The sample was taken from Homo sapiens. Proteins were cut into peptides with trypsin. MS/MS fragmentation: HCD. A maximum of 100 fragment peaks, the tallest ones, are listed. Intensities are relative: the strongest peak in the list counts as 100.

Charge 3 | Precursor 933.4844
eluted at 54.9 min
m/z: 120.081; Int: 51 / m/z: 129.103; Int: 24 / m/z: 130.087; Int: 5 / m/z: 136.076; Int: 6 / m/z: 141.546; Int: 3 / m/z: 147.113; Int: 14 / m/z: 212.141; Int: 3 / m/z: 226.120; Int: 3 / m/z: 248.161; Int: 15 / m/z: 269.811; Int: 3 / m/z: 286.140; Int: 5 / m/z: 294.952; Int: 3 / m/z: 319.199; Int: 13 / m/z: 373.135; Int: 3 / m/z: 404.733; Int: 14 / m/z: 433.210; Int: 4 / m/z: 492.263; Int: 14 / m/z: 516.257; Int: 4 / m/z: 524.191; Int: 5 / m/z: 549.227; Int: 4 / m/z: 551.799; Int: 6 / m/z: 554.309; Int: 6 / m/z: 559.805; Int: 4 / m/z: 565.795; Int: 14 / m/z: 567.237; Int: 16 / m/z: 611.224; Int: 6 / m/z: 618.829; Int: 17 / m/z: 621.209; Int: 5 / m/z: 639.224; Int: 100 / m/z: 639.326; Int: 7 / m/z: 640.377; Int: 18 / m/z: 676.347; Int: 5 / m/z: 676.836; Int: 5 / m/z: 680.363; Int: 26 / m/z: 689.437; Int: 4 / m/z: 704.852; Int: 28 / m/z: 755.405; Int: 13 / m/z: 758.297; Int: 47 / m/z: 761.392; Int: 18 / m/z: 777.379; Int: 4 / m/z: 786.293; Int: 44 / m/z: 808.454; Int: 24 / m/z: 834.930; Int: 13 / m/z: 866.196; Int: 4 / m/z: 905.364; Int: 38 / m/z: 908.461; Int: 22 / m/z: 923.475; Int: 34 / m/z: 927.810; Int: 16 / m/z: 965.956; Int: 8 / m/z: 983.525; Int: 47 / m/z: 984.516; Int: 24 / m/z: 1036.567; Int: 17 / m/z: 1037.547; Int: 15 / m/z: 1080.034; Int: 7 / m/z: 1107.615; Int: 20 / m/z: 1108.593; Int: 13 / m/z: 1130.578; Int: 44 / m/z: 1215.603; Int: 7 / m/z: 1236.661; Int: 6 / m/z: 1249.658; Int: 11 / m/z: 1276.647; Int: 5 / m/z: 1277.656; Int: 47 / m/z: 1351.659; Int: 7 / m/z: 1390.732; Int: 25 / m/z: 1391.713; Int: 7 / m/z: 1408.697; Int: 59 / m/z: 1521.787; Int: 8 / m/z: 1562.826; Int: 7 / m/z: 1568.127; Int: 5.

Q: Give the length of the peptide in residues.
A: It contains 25 residues.

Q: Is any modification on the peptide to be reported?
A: No reportable modification.

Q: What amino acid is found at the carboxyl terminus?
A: K = lysine.

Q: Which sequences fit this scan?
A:
1. VLRGVDDLDFFIGDEAIDKPTYATK: secure

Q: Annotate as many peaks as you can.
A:
- 1408.697: y13
- 120.081: immonium F
- 1277.656: b11
- 983.525: b9
- 1130.578: b10
- 923.475: y8
- 704.852: y13++
- 680.363: y6
- 1390.732: b12
- 129.103: y1-H2O
- 808.454: y7
- 908.461: y16++
- 1107.615: y10
- 640.377: b6
- 761.392: y14++
- 1036.567: y9
- 618.829: y11++
- 927.810: p-NH3+++
- 248.161: y2
- 147.113: y1
- 565.795: b10++
- 404.733: y7++
- 492.263: b9++
- 319.199: y3
- 755.405: b7
- 834.930: y15++
- 1249.658: a11
- 1521.787: y14
- 639.326: b11++
- 1080.034: y19++
- 1351.659: y12
- 1215.603: y22++
- 1236.661: y11
- 554.309: y10++
- 136.076: immonium Y
- 286.140: int IGD
- 130.087: y1-NH3
- 676.347: y12++
- 433.210: int FIGD
- 373.135: int GDEA